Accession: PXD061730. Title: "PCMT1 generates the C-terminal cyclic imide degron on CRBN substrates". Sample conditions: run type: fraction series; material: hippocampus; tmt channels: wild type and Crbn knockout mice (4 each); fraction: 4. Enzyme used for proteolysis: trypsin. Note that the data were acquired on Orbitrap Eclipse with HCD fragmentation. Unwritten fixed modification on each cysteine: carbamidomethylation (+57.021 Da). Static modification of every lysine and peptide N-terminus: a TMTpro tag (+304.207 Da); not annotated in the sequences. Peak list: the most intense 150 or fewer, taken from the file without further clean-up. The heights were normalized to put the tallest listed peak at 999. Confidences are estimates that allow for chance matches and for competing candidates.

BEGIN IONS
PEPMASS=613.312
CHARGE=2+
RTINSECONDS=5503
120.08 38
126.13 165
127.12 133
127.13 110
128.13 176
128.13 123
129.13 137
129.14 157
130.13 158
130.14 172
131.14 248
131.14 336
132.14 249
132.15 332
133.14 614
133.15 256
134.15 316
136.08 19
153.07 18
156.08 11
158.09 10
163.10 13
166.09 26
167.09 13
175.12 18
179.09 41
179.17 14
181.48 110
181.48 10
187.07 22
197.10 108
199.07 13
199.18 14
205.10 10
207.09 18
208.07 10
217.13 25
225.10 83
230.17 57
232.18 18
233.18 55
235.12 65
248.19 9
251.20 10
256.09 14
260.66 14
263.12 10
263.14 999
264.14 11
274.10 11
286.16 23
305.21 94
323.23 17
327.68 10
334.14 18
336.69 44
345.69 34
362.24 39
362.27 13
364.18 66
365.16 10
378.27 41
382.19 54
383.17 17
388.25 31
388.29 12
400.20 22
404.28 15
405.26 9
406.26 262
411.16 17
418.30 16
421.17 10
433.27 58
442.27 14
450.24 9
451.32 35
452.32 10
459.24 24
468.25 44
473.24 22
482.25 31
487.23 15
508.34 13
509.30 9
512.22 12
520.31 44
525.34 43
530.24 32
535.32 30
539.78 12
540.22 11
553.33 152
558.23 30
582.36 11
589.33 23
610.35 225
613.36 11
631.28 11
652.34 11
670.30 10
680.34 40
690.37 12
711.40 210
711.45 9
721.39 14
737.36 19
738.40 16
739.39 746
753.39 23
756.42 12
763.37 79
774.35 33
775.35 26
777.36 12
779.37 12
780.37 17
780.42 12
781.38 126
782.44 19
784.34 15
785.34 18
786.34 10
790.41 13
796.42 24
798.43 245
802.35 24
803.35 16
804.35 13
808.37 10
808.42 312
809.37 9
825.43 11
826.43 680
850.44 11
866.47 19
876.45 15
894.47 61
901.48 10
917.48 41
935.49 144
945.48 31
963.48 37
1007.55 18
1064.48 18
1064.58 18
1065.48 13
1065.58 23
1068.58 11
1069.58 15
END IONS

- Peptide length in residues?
  Peptide length = 8 residues.

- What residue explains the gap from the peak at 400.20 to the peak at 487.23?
  The spacing comes out at 87.03. That corresponds to serine (S), residue mass 87.03.

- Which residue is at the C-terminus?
  Phenylalanine, F.

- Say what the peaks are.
  * 166.09 = y1 +F
* 263.14 = y2 +P
* 400.20 = y3 +H
* 487.23 = y4 +S
* 406.26 = b1 +T
* 553.33 = b2 +F
* 610.35 = b3 +G
* 739.39 = b4 +E
* 826.43 = b5 +S
* 963.48 = b6 +H
* 482.25 = b6^2+
* 382.19 = y3-H2O
* 802.35 = y7-H2O
* 535.32 = b2-H2O
* 721.39 = b4-H2O
* 808.42 = b5-H2O
* 945.48 = b6-H2O
* 473.24 = b6-H2O^2+
* 378.27 = a1
* 525.34 = a2
* 582.36 = a3
* 711.40 = a4
* 798.43 = a5
* 935.49 = a6
* 187.07 = int GE
* 197.10 = int SH-CO
* 205.10 = int FG
* 207.09 = int SH-H2O
* 225.10 = int SH
* 235.12 = int HP
* 256.09 = int GES-H2O
* 274.10 = int GES
* 334.14 = int FGE
* 411.16 = int GESH
* 421.17 = int FGES
* 120.08 = imm F
* 305.21 = cleaved tag
* 126.13 = tag reporter
* 127.12 = tag reporter
* 127.13 = tag reporter
* 128.13 = tag reporter
* 128.13 = tag reporter
* 129.13 = tag reporter
* 129.14 = tag reporter
* 130.13 = tag reporter
* 130.14 = tag reporter
* 131.14 = tag reporter
* 131.14 = tag reporter
* 132.14 = tag reporter
* 132.15 = tag reporter
* 133.14 = tag reporter
* 133.15 = tag reporter
* 134.15 = tag reporter
* 264.14 = y2 13C
* 803.35 = y7-H2O 13C
* 804.35 = y7-H2O 13C2

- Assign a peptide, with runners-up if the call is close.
    TFGESHPF (99%)

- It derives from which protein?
  Leukotriene A-4 hydrolase (Lta4h, P24527, Mus musculus), residues 356 to 363.